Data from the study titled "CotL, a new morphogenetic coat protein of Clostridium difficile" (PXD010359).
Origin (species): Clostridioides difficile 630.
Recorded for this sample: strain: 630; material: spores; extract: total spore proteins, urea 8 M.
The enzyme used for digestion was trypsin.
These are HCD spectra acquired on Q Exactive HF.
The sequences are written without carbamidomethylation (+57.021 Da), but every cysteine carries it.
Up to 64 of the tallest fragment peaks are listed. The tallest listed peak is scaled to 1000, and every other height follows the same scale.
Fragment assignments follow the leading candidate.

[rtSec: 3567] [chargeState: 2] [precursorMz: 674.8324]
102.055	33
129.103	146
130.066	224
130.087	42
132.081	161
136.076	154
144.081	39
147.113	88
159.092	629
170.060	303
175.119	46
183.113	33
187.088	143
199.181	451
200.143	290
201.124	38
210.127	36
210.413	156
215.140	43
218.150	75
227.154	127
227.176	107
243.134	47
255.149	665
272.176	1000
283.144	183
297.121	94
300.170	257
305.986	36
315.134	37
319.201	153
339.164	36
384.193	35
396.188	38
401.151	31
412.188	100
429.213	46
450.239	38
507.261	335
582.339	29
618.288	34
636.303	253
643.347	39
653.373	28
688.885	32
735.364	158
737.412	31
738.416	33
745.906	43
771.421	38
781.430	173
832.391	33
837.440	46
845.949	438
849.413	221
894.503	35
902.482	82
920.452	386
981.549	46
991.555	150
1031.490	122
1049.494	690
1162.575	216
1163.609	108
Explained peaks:
- imm(E), 102.055
- y(1)-H2O, 129.103
- y(1)-NH3, 130.087
- y(1), 147.113
- imm(W), 159.092
- y(2)-NH3, 201.124
- internal-LE-CO, 215.140
- y(2), 218.150
- internal-LE, 243.134
- a(2), 272.176
- b(2), 300.170
- y(3), 319.201
- b(3), 429.213
- y(4), 450.239
- y(5), 507.261
- y(6)-H2O, 618.288
- y(6), 636.303
- y(8)-NH3, 832.391
- y(8), 849.413
- y(9), 920.452
- y(10)-H2O, 1031.490
- y(10), 1049.494
- y(11), 1162.575
Matches:
* WLEANVEGMTAK [very high]
Modifications: none
Chemical formula: C59H93N15O19S
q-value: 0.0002
Source protein: Small ribosomal subunit protein uS4 (rpsD, Q18CI6)
Neutral mass: 1347.650 Da